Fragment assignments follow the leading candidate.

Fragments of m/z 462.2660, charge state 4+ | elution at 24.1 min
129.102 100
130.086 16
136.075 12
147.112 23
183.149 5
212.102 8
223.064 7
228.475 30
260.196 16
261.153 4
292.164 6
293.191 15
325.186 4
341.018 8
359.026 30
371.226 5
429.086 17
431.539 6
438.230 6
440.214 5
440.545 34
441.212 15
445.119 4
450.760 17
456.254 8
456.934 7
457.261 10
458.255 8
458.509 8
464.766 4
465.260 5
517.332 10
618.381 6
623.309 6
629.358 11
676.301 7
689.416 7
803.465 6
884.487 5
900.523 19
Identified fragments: 129.102 -> y1-H2O | 130.086 -> y1-NH3 | 136.075 -> immonium Y | 147.112 -> y1 | 260.196 -> y2 | 292.164 -> b2 | 325.186 -> int. PLN | 371.226 -> y3-H2O | 450.760 -> y8++ | 464.766 -> b8-H2O++ | 465.260 -> b8-NH3++ | 517.332 -> y4 | 618.381 -> y5 | 689.416 -> y6 | 803.465 -> y7
Proposed sequence: KYKPLNTTPNATKEIK
Match confidence: 99%
PTMs: none | Formula: C83H140N22O25 | Calculated monoisotopic mass: 1845.0360 Da | Precursor error: -0.6 ppm | Explained intensity: 46% | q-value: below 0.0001 | Protein match: Serine/threonine-protein phosphatase 1 regulatory subunit 10 (PPP1R10, Q96QC0) | Residues: 262-277 | Species: Homo sapiens | Observed mass: 1845.035 Da

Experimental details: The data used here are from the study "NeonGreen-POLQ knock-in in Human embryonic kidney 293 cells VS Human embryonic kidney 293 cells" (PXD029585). Taxonomy: Homo sapiens. Conditions of this sample: strain: HEK-293T; material: nuclear extract; extract: mNeonGreen-Trap immunoprecipitation. Enzymatic digestion was performed using trypsin. How were the spectra acquired? On Orbitrap Exploris 480, using HCD.